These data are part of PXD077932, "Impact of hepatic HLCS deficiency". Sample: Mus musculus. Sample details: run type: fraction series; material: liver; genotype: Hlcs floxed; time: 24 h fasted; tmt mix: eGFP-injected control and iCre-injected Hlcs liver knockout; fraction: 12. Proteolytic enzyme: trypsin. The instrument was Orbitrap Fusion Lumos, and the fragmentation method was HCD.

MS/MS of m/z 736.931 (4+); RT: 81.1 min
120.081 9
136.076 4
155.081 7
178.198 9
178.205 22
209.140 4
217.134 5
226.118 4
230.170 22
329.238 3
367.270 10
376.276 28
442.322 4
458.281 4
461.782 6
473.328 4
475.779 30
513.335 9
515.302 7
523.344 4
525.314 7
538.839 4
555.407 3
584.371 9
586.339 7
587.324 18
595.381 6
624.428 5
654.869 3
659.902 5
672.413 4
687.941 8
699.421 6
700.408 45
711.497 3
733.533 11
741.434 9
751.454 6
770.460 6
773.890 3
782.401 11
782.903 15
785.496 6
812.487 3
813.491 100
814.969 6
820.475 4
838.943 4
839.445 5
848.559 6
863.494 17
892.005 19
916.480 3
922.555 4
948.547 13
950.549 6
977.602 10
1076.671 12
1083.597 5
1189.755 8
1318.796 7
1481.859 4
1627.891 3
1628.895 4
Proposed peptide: [TMT6plex]-VEELLHVIGPFYEIVEDK[TMT6plex]K[TMT6plex]
How sure: almost certain
Modified residues: a TMT 6/10/11-plex tag on the N-terminus, a TMT 6/10/11-plex tag on K18 and a TMT 6/10/11-plex tag on K19
Formula: C130[13C]12H225N26[15N]3O37
Matched intensity: 70%
Bonds covered: 18 of 18
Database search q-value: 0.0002
Source protein: Acyl-CoA-binding domain-containing protein 5 (Acbd5, Q5XG73)
Protein positions: 137-155
Organism: Mus musculus
Order taken from the database: none
Fragment ions: y1 (376.276), y2 (733.533), y2^2 (367.270), y3 (848.559), y4 (977.602), y5 (1076.671), y5^2 (538.839), y6 (1189.755), y6^2 (595.381), y7 (1318.796), y7^2 (659.902), y8 (1481.859), y8^2 (741.434), y9^2 (814.969), y10^2 (863.494), y11^2 (892.005), y12^2 (948.547), y18^4 (654.869), b1 (329.238), b2 (458.281), b3 (587.324), b4 (700.408), b5 (813.491), b6 (950.549), b6^2 (475.779), b7^2 (525.314), a4 (672.413), a5 (785.496), a6 (922.555), GP internal (155.081), immonium F (120.081), immonium Y (136.076), whole tag (230.170)